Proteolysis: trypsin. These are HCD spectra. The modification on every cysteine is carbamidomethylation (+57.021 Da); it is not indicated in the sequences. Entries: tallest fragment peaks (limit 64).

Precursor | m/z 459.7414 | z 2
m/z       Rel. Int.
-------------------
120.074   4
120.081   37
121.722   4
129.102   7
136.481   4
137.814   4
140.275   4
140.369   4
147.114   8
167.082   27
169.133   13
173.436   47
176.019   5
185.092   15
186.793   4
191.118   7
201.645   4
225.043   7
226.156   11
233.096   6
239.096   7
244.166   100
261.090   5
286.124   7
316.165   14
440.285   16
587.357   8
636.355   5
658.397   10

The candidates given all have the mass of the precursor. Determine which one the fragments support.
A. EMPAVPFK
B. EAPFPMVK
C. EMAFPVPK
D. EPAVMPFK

C: EMAFPVPK. Series b and y, matched ions: 3 for A, 1 for B, 6 for C and 1 for D.

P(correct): 99%
Interpreted peaks: y1+ (147.114) | y2+ (244.166) | y4+ (440.285) | y5+ (587.357) | y6+ (658.397) | b2+ (261.090) | y1-H2O+ (129.102) | y2-H2O+ (226.156) | a2+ (233.096) | internal-AFP (316.165) | Imm-F (120.081)